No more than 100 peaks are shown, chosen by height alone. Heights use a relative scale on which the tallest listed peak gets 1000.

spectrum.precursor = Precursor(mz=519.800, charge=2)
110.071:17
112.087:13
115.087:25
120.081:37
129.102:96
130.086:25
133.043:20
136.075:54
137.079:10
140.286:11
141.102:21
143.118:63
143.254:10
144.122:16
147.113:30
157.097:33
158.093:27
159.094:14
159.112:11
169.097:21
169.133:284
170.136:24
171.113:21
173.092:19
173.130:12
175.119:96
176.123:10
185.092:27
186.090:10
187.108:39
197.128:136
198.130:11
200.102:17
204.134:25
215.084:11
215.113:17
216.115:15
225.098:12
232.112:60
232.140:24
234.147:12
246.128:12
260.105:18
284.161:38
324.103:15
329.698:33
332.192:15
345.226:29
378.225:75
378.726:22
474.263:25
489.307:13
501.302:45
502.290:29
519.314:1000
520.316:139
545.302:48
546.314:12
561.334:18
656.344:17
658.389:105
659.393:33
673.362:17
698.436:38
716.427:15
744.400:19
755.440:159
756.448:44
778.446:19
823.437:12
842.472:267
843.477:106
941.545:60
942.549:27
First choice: PVSPPTLTAR
Confidence in the match: high
Modifications: none | Molecular formula: C46H79N13O14 | Calculated mass: 1037.5869 Da | Precursor neutral mass: 1037.585 Da | Specificity: one end was not made by the enzyme | Residues whose order the peaks leave open: T6-A9
Fragment annotation:
y1 175.119
y5 561.334
y6 658.389
y6 2+ 329.698
y7 755.440
y7 2+ 378.225
y8 842.472
y9 941.545
b2 197.128
b3 284.161
y1-NH3 158.093
a2 169.133
internal SP-CO 157.097
internal VS-CO 159.112
internal VS-H2O 169.097
internal TA 173.092
internal SP 185.092
internal VS 187.108
immonium R-NH3 112.087
a2 iso1 170.136
y1 iso1 176.123
b2 iso1 198.130
y7 2+ iso1 378.726
y6 iso1 659.393
y7 iso1 756.448
y8 iso1 843.477
y9 iso1 942.549

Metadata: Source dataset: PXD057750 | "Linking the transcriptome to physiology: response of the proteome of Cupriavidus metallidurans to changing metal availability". The sample was sourced from Cupriavidus metallidurans CH34. Digestion was done with trypsin. The spectra come from Orbitrap Exploris 480, and fragmentation was by HCD.